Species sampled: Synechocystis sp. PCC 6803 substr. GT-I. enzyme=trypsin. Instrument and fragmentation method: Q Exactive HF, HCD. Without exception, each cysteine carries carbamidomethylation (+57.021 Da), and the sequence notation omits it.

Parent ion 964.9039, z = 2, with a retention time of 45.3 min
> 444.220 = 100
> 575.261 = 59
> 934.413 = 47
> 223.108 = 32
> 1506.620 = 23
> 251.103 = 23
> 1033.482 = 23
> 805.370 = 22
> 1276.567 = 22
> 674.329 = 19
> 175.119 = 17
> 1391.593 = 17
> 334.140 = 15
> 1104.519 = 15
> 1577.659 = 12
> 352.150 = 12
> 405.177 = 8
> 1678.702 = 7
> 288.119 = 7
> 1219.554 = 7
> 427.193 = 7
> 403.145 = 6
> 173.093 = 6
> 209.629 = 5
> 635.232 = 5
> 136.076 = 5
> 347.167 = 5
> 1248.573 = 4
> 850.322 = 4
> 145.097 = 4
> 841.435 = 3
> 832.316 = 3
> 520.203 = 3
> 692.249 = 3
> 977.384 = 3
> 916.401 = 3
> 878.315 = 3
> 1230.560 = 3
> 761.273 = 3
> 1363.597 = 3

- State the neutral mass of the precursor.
  The expression (m/z − 1.00728) × 2 evaluates to 1927.793 Da.

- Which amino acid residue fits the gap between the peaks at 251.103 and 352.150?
  The difference is 101.047, which corresponds to threonine (T), residue mass 101.048.

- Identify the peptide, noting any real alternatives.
  SYTADDGS(+27.99)AVEMVMPGDR 0.90

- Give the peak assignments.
  136.08 is imm. Y, 145.10 is int TA-CO, 173.09 is int TA, 175.12 is y1, 223.11 is a2, 251.10 is b2, 288.12 is int TAD, 334.14 is b3-H2O, 347.17 is y3, 352.15 is b3, 403.15 is int TADD, 405.18 is b4-H2O, 427.19 is y4-NH3, 444.22 is y4, 520.20 is b5-H2O, 575.26 is y5, 635.23 is b6-H2O, 674.33 is y6, 692.25 is b7-H2O, 805.37 is y7, 878.32 is b9-H2O, 916.40 is y8-H2O, 934.41 is y8, 977.38 is b10-H2O, 1033.48 is y9, 1104.52 is y10, 1219.55 is y11, 1276.57 is y12, 1391.59 is y13, 1506.62 is y14, 1577.66 is y15, 1678.70 is y16

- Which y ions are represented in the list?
  y1, y3, y4, y5, y6, y7, y8, y9, y10, y11, y12, y13, y14, y15 and y16.

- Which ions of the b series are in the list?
  b2 and b3.

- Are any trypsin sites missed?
  The peptide contains none.